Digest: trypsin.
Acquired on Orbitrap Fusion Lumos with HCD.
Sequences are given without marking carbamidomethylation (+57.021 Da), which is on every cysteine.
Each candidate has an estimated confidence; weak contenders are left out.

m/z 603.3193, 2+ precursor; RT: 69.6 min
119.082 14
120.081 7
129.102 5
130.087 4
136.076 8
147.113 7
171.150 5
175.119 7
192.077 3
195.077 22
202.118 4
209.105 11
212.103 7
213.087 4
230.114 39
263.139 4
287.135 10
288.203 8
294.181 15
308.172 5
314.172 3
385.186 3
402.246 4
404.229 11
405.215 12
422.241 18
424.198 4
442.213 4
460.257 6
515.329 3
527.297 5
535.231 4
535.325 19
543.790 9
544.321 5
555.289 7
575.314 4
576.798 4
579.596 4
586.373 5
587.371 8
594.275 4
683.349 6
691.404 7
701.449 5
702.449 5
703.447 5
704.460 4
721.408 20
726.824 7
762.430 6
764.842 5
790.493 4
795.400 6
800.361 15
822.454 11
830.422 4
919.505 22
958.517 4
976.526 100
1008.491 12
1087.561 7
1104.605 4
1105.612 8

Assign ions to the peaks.
ion	m/z
y(1)	147.113
y(2)	294.181
y(3)	422.241
y(4)	535.325
y(5)	721.408
y(6)	822.454
y(7)	919.505
y(7)²⁺	460.257
y(8)	976.526
b(2)	230.114
b(3)	287.135
y(1)-H2O	129.102
y(1)-NH3	130.087
y(3)-H2O	404.229
y(3)-NH3	405.215
y(8)-H2O	958.517
y(9)-NH3	1087.561
y(9)-H2O²⁺	543.790
b(2)-H2O	212.103
b(2)-NH3	213.087
a(2)	202.118
internal PTW	385.186
immonium F	120.081

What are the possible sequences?
TQGPTWIQFK [99%]
Likely co-fragmented peptide: VVDMAFAGGLAR (2+), giving y(1) 175.119, b(3) 314.172, y(6) 544.321, y(8) 762.430, y(10) 1008.491